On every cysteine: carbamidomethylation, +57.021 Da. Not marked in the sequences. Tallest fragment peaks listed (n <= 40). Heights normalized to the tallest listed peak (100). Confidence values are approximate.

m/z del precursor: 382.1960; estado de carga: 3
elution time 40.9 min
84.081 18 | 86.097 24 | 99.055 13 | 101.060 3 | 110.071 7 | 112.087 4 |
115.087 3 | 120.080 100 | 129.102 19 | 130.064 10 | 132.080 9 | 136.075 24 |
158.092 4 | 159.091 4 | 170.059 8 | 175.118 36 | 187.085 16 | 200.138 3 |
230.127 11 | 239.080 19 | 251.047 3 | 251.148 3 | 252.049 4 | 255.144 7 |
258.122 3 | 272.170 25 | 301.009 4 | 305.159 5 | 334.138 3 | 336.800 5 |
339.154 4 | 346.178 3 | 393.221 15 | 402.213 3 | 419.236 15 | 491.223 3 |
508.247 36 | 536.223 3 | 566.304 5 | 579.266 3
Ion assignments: immonium K-NH3 (84.08), immonium R-NH3 (112.09), immonium F (120.08), immonium Y (136.08), y1-NH3 (158.09), y1 (175.12), b2 (200.14), y2-NH3 (255.14), y2 (272.17), y3-NH3 (402.21), y3 (419.24), y4 (566.30), b5 (579.27)
First choice: AKTDYFFPR
Certainty: almost certain, 99%
Elemental formula: C55H77N13O14
Calculated mass: 1143.5713 Da
Matched intensity: 51%
Bond coverage: 5 of 8
From protein: Putative Quinol-cytochrome c reductase, cytochrome b subunit (NITMOv2_0735, A0A0K2G872)
Position in protein: 240-248
Organism: Nitrospira moscoviensis
Measured neutral mass: 1143.566 Da
Residues whose order the peaks leave open: A1-K2, T3-Y5

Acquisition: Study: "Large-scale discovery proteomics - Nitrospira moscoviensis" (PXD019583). Sample: Nitrospira moscoviensis. Experimental condition: run type: fraction series; strain: M-1; genome: NZ_CP011801.1; material: cells; medium: NOB mineral salts medium with nitrite; setting: membrane bioreactor, steady state; extract: soluble protein fraction, high pH reversed-phase fractionated; fraction: high pH fraction 5. Digestion: trypsin. For these measurements the instrument was Q Exactive.